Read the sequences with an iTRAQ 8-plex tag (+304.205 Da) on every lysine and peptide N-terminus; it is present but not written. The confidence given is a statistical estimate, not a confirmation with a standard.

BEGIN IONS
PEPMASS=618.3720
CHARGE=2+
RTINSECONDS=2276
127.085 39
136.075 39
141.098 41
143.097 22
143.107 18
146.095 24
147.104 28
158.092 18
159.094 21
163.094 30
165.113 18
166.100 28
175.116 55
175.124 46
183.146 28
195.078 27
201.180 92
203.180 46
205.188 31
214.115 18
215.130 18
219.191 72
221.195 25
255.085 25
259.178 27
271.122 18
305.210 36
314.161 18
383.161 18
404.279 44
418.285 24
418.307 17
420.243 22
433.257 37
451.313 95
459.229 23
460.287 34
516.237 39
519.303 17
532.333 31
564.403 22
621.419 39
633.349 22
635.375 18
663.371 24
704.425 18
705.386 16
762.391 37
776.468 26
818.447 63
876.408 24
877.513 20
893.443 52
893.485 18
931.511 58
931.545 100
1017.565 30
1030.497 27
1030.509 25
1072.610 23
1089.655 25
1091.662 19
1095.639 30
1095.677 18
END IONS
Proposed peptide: LNMLTALR
Confidence: confident
Other contenders: n/a
Mods: only the fixed ones
Elemental formula: C47[13C]7H98N15[15N]O14S
Calculated mass: 1234.7374 Da
Precursor mass error: -6.5 ppm
Share of listed intensity explained: 19%
Protein match: A-type ATP synthase subunit C (atpC, A0A097QSH2)
Location: 233-240
Precursor neutral mass: 1234.729 Da
Annotation: 175.116: y1 | 460.287: y4 | 704.425: y6 | 818.447: y7 | 532.333: b2 | 663.371: b3 | 776.468: b4 | 877.513: b5 | 158.092: y1-NH3 | 931.511: b6-NH3 | 635.375: a3 | 305.210: intact tag

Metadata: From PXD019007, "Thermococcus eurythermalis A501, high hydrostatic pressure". Derived from Thermococcus eurythermalis. Sample conditions: strain: A501; material: cells; medium: Thermococcales rich medium; genome: CP008887-CP008888. Proteolysis was carried out with trypsin. These spectra were measured on TripleTOF 5600.